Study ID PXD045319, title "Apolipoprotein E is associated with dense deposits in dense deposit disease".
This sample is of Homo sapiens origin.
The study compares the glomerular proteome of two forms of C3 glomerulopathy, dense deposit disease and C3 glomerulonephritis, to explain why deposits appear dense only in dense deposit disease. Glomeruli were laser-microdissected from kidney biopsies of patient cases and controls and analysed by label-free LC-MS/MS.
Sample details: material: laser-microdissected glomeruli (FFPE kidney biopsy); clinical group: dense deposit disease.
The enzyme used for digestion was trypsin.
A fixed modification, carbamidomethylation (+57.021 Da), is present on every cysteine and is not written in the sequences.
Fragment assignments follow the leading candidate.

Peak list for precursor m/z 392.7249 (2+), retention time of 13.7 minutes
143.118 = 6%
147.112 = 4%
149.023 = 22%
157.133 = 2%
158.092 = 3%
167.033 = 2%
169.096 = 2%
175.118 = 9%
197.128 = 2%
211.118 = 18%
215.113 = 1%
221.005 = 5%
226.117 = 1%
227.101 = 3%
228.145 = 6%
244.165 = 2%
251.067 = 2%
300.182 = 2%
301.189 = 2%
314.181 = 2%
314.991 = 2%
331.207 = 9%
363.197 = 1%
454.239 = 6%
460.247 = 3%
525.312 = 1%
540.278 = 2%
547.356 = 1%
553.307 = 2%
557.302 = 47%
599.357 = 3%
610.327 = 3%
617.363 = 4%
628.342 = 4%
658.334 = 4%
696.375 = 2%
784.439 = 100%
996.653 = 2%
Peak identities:
- y1 +R, 175.118
- y3 +VG, 331.207
- y4 +E, 460.247
- y5 +P, 557.302
- b2 +AR, 228.145
- b4 +PE, 454.239
- b5 +V, 553.307
- b6 +G, 610.327
- y1-NH3, 158.092
- y2-NH3, 215.113
- y3-NH3, 314.181
- y5-NH3, 540.278
- y6-NH3, 696.375
- b2-NH3, 211.118
- a5, 525.312
- precursor, 784.439
Proposed peptides:
1. ARPEVGR | 0.99
Modifications: none
Formula: C32H57N13O10
Error: +0.1 ppm
Share of listed intensity explained: 73%
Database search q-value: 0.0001
Organism: Homo sapiens
Order not fixed by the main ion series: A1-R2